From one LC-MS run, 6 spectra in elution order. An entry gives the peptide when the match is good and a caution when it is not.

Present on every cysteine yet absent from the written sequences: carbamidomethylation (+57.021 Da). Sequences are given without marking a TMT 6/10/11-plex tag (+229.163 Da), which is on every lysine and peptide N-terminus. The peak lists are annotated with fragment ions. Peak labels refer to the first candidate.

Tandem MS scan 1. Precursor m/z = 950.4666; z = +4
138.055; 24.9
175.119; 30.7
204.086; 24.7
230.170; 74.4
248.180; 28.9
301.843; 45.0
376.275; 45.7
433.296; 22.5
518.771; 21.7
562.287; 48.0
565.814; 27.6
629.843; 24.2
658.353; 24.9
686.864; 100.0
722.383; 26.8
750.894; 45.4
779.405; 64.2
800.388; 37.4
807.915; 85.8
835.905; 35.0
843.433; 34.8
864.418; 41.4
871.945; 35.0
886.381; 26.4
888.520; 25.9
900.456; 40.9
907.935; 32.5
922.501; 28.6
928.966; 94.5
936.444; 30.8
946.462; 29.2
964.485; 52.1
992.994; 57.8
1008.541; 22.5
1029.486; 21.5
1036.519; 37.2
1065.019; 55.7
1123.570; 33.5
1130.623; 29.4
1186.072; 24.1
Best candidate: no reliable match
Precursor neutral mass: 3797.837 Da

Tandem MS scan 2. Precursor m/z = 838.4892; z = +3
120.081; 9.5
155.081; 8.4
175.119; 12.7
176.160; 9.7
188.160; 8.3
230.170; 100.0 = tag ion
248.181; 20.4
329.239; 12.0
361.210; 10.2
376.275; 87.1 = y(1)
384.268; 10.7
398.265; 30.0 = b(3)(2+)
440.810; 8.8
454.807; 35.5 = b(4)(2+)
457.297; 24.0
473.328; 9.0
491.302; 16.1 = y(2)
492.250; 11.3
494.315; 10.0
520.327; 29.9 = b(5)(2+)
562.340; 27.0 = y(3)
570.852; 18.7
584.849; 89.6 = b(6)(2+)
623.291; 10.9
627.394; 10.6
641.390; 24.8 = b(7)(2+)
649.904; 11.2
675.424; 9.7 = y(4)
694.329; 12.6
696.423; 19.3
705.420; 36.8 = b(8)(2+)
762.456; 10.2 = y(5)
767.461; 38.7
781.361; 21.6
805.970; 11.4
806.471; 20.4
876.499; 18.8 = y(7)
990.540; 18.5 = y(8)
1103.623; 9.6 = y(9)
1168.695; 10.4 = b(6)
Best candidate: KAHLMEIQLNGGSIADK picked at isotope +1
Estimated confidence: 99%
Other candidates: none found
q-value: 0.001
Precursor neutral mass: 2512.446 Da (M+1 peak)

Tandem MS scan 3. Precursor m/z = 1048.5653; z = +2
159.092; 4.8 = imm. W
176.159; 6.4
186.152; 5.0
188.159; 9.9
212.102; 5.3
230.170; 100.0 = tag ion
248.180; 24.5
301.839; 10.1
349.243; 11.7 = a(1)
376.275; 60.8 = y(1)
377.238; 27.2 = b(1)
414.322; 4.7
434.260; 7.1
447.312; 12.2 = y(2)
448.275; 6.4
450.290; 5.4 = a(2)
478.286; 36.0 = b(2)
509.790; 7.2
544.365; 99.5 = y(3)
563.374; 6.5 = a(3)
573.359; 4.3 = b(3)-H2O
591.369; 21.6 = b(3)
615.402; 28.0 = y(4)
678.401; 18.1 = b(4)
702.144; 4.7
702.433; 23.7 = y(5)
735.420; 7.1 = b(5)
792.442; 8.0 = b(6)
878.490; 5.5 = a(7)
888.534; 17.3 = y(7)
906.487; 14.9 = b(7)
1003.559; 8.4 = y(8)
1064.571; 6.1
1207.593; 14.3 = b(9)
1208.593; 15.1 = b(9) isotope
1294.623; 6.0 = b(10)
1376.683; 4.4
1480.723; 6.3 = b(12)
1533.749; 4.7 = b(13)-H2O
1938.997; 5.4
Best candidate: FTLSGGNWDSVSAPAK picked at isotope +1
Estimated confidence: 99%
Other candidates: none found
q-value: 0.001
Precursor neutral mass: 2095.116 Da (M+1 peak)

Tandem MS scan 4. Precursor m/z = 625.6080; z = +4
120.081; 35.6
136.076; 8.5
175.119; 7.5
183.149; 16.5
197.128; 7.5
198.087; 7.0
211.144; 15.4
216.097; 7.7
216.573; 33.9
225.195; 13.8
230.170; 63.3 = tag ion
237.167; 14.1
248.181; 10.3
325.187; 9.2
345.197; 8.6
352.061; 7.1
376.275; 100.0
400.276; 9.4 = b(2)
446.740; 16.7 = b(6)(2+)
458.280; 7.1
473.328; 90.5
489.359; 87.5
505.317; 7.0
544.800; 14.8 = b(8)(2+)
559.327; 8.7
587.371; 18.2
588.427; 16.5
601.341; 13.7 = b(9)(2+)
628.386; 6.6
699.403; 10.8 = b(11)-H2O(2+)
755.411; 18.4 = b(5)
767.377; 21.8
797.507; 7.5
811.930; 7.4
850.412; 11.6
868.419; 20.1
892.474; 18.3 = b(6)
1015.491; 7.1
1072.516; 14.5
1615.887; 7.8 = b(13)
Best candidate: VAPEEHPVLLTEAPLNPKS
Estimated confidence: 60%
Other candidates: none found
Precursor neutral mass: 2498.403 Da

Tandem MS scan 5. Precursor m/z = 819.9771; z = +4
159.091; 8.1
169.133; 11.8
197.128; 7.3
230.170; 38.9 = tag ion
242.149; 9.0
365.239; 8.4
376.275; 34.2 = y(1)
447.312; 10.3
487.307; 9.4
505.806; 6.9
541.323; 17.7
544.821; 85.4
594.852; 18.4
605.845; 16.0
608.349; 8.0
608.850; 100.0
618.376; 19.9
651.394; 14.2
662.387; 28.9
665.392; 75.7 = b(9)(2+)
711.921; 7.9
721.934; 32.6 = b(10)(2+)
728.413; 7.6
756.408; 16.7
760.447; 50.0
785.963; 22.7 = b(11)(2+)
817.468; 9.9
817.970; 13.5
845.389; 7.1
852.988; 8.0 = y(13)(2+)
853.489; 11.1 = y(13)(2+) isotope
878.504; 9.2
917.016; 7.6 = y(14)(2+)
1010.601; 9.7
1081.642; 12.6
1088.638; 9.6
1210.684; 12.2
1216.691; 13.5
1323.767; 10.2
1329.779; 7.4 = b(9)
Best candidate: TEITELRRTLQGLEIELQSQLSMK picked at isotope +2
Estimated confidence: 35%
Other candidates: none found
Precursor neutral mass: 3275.879 Da (M+2 peak)

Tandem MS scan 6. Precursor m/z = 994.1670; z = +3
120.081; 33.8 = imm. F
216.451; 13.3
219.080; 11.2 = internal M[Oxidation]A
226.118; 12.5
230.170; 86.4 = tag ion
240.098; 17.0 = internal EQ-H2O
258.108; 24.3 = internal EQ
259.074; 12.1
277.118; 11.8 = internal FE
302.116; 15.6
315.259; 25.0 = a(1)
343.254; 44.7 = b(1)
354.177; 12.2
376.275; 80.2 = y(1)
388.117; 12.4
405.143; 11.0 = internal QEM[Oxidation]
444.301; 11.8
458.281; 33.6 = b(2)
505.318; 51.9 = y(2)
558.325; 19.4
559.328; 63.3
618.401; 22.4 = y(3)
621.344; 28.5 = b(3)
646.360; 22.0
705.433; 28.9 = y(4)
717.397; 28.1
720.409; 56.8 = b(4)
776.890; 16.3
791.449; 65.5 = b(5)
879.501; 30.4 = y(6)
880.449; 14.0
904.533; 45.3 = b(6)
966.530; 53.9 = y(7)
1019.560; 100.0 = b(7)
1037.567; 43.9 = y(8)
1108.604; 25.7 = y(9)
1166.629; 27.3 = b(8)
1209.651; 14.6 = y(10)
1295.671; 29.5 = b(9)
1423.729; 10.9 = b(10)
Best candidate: LDYVALDFEQEM[Oxidation]ATAASSSSLEK picked at isotope +1
Estimated confidence: 99%
Other candidates: none found
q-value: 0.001
Precursor neutral mass: 2979.479 Da (M+1 peak)

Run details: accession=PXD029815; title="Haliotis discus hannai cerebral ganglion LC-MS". The sample was sourced from Haliotis discus hannai. The study asks why abalone movement behaviour differs between day and night. Cerebral ganglia of Haliotis discus hannai were collected at midnight (group D) and noon (group L) and compared by TMT quantitative proteomics; the labelled peptide mix was fractionated into 10 fractions, each run once. Sample conditions: run type: fraction series; material: cerebral ganglion; time of day: 00:00 (group D) and 12:00 (group L) mixed in TMT set. The proteins had been digested by trypsin. MS2 spectra: HCD, acquired on LTQ FT.